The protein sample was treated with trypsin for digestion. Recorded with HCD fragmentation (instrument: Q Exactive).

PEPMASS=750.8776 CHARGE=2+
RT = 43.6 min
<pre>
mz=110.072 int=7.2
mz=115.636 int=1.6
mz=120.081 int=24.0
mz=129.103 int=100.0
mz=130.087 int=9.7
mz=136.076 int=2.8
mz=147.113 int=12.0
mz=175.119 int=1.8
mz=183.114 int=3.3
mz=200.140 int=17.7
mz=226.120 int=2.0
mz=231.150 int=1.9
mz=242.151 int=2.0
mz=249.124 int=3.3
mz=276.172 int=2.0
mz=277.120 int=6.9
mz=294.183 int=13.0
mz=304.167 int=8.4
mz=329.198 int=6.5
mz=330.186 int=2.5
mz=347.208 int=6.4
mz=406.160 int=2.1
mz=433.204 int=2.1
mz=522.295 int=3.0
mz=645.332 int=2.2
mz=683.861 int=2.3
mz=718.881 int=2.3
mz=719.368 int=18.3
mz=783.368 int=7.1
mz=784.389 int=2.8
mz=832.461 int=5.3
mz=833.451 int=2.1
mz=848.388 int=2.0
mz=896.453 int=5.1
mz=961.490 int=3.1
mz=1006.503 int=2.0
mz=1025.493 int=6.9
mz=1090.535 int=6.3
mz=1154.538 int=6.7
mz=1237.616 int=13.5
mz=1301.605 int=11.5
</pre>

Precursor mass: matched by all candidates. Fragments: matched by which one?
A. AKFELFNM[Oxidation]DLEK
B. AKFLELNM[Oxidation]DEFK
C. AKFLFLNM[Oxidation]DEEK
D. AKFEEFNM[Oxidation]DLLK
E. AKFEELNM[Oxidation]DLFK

Answer: E

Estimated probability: 99%
Interpreted peaks:
- y1 +K, 147.113
- y2 +F, 294.183
- y4 +DL, 522.295
- y6 +NM[Oxidation], 783.368
- y7 +L, 896.453
- y8 +E, 1025.493
- y9 +E, 1154.538
- y10 +F, 1301.605
- b2 +AK, 200.140
- b3 +F, 347.208
- y1-H2O, 129.103
- y1-NH3, 130.087
- y2-H2O, 276.172
- y6-CH4SO, 719.368
- y7-CH4SO, 832.461
- y9-CH4SO, 1090.535
- y10-CH4SO, 1237.616
- b2-NH3, 183.114
- b3-H2O, 329.198
- b3-NH3, 330.186
- internal-FEE, 406.160
- imm. F, 120.081